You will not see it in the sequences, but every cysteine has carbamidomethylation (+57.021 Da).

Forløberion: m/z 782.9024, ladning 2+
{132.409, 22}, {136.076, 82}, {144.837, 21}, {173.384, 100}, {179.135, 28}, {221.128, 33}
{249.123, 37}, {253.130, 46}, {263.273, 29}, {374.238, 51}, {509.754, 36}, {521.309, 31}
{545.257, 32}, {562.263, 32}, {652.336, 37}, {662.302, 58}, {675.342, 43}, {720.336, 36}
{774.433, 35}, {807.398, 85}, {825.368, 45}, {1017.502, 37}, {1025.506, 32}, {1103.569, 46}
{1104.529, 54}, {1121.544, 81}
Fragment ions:
374.238,y3
521.309,y4
652.336,y12-18(2+)
675.342,y6-17
807.398,y7
1103.569,y10-18
1104.529,y10-17
1121.544,y10
Top hit: VSGSLNTVDGNFKIN
Assignment confidence: 0.90
PTMs: none
Theoretical neutral mass: 1563.7893 Da
Precursor mass error: +0.6 ppm
Share of listed intensity explained: 37%
Bonds covered: 4 of 14
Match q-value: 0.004
Organism: Ferrimicrobium acidiphilum
Precursor neutral mass: 1563.790 Da
Stretches of unproven order: V1-L5, N6-V8, D9-N11, K13-N15

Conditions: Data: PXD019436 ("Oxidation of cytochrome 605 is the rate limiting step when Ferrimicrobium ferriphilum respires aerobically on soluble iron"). Organism: Ferrimicrobium acidiphilum DSM 19497. The sample: strain: DSM 19497; material: cells. Digest: trypsin. The instrument in this experiment was Orbitrap Fusion; ions were fragmented by HCD.